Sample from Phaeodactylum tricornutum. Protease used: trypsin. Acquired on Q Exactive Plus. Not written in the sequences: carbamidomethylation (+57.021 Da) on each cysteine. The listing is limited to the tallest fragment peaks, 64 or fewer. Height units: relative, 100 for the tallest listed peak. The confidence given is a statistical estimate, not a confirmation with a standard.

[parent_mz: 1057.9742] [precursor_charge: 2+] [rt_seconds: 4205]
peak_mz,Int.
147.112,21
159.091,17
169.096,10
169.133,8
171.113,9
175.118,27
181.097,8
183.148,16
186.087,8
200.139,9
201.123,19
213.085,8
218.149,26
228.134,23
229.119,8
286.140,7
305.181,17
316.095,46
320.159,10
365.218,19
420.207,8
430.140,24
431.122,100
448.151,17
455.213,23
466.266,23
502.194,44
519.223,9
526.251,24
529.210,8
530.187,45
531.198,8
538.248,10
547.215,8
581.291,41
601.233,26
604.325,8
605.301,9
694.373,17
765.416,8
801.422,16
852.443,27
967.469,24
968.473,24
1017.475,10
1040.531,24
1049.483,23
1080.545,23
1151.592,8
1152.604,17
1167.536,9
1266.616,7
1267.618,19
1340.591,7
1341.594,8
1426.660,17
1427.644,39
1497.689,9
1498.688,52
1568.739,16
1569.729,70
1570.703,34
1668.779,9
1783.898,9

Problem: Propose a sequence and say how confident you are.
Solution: QGM[+15.9949]DVAACDALDSAIDTFAK (prob. 99%)

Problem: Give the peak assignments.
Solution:
147.11: y1
171.11: internal VA
186.09: b2
200.14: y2-H2O
201.12: y2-NH3
218.15: y2
229.12: internal LD
286.14: internal DVA
316.10: b3-NH3
320.16: internal TFA
365.22: y3
430.14: b4-H2O
431.12: b4-NH3
448.15: b4
466.27: y4
519.22: a5
529.21: b5-H2O
530.19: b5-NH3
547.22: b5
581.29: y5
601.23: b6-NH3
694.37: y6
765.42: y7
852.44: y8
967.47: y9
968.47: y9 13C
1080.55: y10
1151.59: y11
1266.62: y12
1426.66: y13
1497.69: y14
1568.74: y15

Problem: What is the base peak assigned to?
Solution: m/z 431.122 is assigned as b4-NH3, that is, the first 4 residues (QGMD), charge 1+ after loss of ammonia.